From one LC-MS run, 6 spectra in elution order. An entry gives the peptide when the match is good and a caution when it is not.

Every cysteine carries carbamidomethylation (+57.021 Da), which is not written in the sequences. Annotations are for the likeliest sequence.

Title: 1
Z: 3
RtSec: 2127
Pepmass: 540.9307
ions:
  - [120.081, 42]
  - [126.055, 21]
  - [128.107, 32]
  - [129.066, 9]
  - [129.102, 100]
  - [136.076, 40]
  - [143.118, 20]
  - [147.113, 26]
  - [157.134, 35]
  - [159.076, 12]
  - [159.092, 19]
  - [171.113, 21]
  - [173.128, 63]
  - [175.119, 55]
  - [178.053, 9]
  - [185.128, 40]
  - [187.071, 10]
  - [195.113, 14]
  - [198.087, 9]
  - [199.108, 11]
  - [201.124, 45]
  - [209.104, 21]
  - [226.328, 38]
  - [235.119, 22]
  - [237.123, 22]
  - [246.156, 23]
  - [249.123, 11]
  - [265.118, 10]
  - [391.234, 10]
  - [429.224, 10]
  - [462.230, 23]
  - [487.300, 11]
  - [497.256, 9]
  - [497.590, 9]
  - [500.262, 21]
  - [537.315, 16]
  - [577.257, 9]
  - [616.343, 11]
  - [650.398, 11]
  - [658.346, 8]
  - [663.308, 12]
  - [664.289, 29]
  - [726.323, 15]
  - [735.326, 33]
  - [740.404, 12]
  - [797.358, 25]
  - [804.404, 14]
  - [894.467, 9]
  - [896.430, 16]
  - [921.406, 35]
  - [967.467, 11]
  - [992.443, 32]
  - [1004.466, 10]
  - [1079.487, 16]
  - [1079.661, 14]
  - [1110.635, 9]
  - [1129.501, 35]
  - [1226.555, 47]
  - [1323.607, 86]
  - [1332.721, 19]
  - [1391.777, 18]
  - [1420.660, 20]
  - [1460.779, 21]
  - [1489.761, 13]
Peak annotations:
y1 +R 175.119
y2 +A 246.156
y4 +SE 462.230
y5 +D 577.257
y6 +S 664.289
y7 +A 735.326
y8 +W 921.406
y9 +A 992.443
y10 +H 1129.501
y11 +P 1226.555
y12 +P 1323.607
y13 +P 1420.660
b2 +VT 201.124
a2 173.128
int(PPPH) 429.224
int(PPPHA) 500.262
W immonium 159.092
Best match: VTPPPHAWASDSEAR 99%
Modified residues: none
Molecular formula: C71H105N21O23
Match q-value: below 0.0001
From protein: NADH:ubiquinone oxidoreductase subunit V3 (Ndufv3, G3V644)
Residues: 117-131

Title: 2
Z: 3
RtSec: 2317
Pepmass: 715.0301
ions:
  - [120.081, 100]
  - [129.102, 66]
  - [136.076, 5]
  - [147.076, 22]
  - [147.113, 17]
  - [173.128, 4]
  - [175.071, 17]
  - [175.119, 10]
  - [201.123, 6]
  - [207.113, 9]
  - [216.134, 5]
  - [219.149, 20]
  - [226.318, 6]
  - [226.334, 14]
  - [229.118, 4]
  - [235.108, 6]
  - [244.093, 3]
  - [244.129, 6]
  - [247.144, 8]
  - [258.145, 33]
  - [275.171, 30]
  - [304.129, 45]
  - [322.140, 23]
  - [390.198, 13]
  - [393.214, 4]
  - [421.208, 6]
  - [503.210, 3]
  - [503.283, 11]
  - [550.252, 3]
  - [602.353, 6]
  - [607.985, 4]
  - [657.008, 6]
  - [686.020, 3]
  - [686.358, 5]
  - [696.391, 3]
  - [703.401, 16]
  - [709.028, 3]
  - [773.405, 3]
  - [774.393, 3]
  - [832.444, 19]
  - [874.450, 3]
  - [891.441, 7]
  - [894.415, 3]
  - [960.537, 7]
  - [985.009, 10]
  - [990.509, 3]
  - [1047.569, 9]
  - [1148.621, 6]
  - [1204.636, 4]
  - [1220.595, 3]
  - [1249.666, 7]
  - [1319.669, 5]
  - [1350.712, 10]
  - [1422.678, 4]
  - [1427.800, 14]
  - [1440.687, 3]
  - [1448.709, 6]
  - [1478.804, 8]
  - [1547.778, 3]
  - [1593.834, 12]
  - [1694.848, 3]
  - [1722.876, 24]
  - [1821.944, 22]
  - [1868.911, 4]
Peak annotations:
y1 +K 147.113
y2 +Q 275.171
y3 +D 390.198
y4 +L 503.283
y5 +V 602.353
y6 +T 703.401
y7 +E 832.444
y8 +K 960.537
y9 +S 1047.569
y10 +T 1148.621
y11 +T 1249.666
y12 +T 1350.712
y13 +K 1478.804
y14 +D 1593.834
y15 +E 1722.876
y16 +V 1821.944
y16(3+) 607.985
y17(2+) +F 985.009
y17(3+) 657.008
y18(3+) +S 686.020
b2 +SS 175.071
b3 +F 322.140
b4 +V 421.208
b5 +E 550.252
b8 +DKT 894.415
b13 1440.687
b17 1868.911
y1-H2O 129.102
y2-NH3 258.145
b3-H2O 304.129
b13-H2O 1422.678
a2 147.076
a4 393.214
p-H2O(3+) 709.028
int(TV-CO) 173.128
int(TV) 201.123
int(SF-CO) 207.113
int(SK) 216.134
int(FV-CO) 219.149
int(VE) 229.118
int(SF) 235.108
int(DQ) 244.093
int(DK) 244.129
int(FV) 247.144
F immonium 120.081
y18(3+)+i 686.358
Best match: SSFVEDKTTTSKETVLDQK 99%
Modified residues: none
Molecular formula: C91H151N23O36
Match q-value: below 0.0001

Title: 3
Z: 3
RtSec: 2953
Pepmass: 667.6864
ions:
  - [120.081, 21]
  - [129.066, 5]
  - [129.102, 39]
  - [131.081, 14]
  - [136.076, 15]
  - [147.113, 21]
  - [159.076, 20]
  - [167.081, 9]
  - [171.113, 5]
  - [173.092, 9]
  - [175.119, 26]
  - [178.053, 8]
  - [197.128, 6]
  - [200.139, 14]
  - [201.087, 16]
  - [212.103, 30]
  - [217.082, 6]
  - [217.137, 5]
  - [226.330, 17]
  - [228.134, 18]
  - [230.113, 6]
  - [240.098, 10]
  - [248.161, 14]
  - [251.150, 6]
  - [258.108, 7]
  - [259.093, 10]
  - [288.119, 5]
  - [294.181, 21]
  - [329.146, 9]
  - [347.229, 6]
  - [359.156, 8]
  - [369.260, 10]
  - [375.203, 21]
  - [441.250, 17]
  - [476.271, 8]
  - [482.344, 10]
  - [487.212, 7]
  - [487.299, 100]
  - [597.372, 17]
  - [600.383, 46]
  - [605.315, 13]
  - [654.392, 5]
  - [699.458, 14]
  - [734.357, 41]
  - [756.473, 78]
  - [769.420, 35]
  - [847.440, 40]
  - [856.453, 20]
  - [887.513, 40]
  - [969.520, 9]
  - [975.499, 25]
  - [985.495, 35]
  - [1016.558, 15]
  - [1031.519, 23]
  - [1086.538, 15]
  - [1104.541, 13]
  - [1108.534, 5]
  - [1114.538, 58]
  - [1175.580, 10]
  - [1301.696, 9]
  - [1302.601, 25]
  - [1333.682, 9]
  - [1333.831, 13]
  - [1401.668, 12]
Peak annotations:
y1 +R 175.119
y4 +PSK 487.299
y5 +I 600.383
y7 +GV 756.473
y8 +M 887.513
y9 +E 1016.558
b3 +RVI 369.260
b4 +L 482.344
b5 +D 597.372
b6 +G 654.392
b7 +D 769.420
b8 +S 856.453
b9 +E 985.495
b10 +E 1114.538
b12 +MG 1302.601
b13 +V 1401.668
b2-NH3(2+) 120.081
a10 1086.538
int(SE) 217.082
int(EE) 259.093
Best match: RVILDGDSEEMGVIPSKR 99%
Modified residues: none
Molecular formula: C84H145N25O29S
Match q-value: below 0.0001
From protein: Disks large homolog 2 (Dlg2, Q63622)
Residues: 583-600
Likely co-fragmented peptide: ASAEQIEEEVTK/2 at m/z 667.33, with y1 147.113, b2 159.076, b3 230.113, y2 248.161, y3 347.229, b4 359.156, y4 476.271, b5 487.212, y5 605.315, y6 734.357, y7 847.440, y8 975.499, y9 1104.541, y10 1175.580

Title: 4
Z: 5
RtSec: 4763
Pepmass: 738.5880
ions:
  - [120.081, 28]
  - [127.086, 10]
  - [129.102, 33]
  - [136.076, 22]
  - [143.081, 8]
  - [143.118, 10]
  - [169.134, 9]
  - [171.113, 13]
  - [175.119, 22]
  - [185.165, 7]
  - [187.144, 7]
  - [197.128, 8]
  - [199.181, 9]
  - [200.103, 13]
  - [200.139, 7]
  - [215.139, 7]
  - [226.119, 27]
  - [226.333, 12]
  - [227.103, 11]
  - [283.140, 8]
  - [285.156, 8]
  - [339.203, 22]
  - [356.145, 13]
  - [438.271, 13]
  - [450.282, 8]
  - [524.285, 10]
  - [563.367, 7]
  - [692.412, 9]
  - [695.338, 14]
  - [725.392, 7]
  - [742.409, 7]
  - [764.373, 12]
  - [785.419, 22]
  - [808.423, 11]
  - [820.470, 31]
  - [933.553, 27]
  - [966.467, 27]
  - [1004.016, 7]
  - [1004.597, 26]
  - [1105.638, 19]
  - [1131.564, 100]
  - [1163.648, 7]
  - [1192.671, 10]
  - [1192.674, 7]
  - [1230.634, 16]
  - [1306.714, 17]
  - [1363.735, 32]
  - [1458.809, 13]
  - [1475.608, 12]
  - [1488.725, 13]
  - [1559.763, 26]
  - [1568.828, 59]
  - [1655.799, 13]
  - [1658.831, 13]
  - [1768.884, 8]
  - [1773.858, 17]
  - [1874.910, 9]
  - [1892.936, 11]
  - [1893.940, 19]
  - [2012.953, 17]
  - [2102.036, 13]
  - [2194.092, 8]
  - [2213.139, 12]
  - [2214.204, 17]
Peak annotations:
y1 +R 175.119
y9 1131.564
y10 +V 1230.634
y13 +PQL 1568.828
b2 +AA 143.081
b4-H2O 283.140
int(PQL) 339.203
int(VPQL) 438.271
F immonium 120.081
Y immonium 136.076
Best match: AASAFFTYVSLNQEGKPLPVPQLVPETEDEKKR 60%
Likely co-fragmented peptide: IGLGTDVAGGYSYSMLDAIRR/3 at m/z 739.04, with b2 171.113, y13 1488.725, y14 1559.763, y15 1658.831, y16 1773.858, y17 1874.910, y20 2102.036

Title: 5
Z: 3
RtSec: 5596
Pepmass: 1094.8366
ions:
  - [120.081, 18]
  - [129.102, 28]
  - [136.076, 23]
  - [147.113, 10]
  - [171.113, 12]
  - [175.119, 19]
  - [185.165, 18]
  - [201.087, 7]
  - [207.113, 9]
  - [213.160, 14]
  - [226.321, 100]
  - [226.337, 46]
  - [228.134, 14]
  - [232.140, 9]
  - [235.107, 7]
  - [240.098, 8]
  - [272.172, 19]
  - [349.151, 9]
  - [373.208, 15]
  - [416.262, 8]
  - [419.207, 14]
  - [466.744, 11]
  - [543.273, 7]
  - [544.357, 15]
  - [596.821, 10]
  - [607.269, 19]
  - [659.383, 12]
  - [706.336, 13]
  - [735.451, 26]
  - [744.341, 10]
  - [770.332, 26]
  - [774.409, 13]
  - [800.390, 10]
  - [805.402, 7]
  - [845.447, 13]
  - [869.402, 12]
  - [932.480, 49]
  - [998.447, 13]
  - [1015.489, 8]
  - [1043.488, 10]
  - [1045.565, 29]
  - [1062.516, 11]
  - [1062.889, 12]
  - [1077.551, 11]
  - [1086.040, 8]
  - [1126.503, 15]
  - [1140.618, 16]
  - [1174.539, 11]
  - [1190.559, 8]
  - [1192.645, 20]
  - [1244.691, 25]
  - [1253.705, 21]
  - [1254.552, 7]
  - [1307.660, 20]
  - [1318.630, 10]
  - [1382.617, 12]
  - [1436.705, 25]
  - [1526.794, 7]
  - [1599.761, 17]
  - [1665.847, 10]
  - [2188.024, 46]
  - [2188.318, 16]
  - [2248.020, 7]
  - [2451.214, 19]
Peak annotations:
y1 +R 175.119
y2 +P 272.172
y3 +M[+15.9949] 419.207
y5 +GM 607.269
y6 +Y 770.332
y7 +V 869.402
y8 +E 998.447
y9 +Q 1126.503
y10 +Q 1254.552
y11 +Q 1382.617
b2 +VA 171.113
b7 744.341
b10 +EGL 1043.488
b11 +M 1174.539
y5-CH4SO 543.273
y6-CH4SO 706.336
y7-CH4SO 805.402
y10-CH4SO 1190.559
a10 1015.489
Y immonium 136.076
Best match: VAEDLESEGLMAEEVQAVQQQEVYGMM[+15.9949]PR 90% or VAEDLESEGLMAEEVQAVQQQEVYGM[+15.9949]MPR 5%
Positional isomers that this scan does not fully resolve.
Modified residues: oxidation on M27
Molecular formula: C137H220N36O51S3
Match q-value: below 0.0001

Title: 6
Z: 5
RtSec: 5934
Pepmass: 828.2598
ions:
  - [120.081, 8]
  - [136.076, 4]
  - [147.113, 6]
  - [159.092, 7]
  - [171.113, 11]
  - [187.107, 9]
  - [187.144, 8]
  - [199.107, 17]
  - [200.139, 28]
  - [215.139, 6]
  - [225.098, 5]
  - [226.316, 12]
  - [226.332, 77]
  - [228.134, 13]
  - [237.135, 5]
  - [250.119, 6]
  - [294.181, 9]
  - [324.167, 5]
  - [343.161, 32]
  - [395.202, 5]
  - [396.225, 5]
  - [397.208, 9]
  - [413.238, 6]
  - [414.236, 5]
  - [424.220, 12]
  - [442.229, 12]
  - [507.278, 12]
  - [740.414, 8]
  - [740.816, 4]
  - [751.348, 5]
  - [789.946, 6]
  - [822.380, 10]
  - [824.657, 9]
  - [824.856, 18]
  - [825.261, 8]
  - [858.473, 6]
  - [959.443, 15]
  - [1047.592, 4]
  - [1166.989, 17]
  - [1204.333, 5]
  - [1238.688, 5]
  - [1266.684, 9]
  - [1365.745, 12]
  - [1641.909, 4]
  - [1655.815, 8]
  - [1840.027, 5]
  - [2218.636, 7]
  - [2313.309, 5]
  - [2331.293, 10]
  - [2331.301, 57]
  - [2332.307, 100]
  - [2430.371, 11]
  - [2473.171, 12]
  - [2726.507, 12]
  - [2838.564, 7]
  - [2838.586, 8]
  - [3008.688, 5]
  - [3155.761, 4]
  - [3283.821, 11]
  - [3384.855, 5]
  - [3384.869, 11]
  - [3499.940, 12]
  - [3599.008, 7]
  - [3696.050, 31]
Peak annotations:
y1 +K 147.113
y5 507.278
y7 +ED 751.348
y8 +A 822.380
y9 +H 959.443
y22 2331.301
y23 +V 2430.371
y27 2838.586
y29 +GI 3008.688
y30 +F 3155.761
y32 +GA 3283.821
y33 +T 3384.869
y35 +TL 3599.008
y36 +P 3696.050
b2 +QV 228.134
b3 +D 343.161
b4 +V 442.229
y22-H2O 2313.309
y36-NH3(2+) 1840.027
b4-H2O 424.220
a2 200.139
a4 414.236
p-H2O(5+) 824.657
p-NH3(5+) 824.856
int(GI) 171.113
int(TL-CO) 187.144
int(PT) 199.107
int(TL) 215.139
int(SH) 225.098
int(HV) 237.135
int(SHV) 324.167
int(ASHV) 395.202
int(PTLT) 413.238
F immonium 120.081
y22+i 2332.307
Best match: QVDVPTLTGAFGILASHVPTLQVLRPGLVVVHAEDGTTTK 90%
Modified residues: none
Molecular formula: C186H306N50O56
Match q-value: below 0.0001

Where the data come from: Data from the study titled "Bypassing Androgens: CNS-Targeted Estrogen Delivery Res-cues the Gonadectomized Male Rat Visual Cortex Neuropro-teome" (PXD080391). Material from Rattus norvegicus was analysed. The study asks how androgen deprivation by orchiectomy changes the visual cortex proteome of male Brown Norway rats. It also tests whether brain-targeted estradiol delivery from DHED prodrug eye drops reverses these changes. The discovery comparison is intact (naive) versus orchiectomized rats, n=5 each; a second set compares orchiectomized rats given DHED or vehicle eye drops for 21 days. Conditions of this sample: strain: Brown Norway; material: visual cortex; treatment: orchiectomy. Proteins were cut into peptides with trypsin. Data acquired on Orbitrap Exploris 480.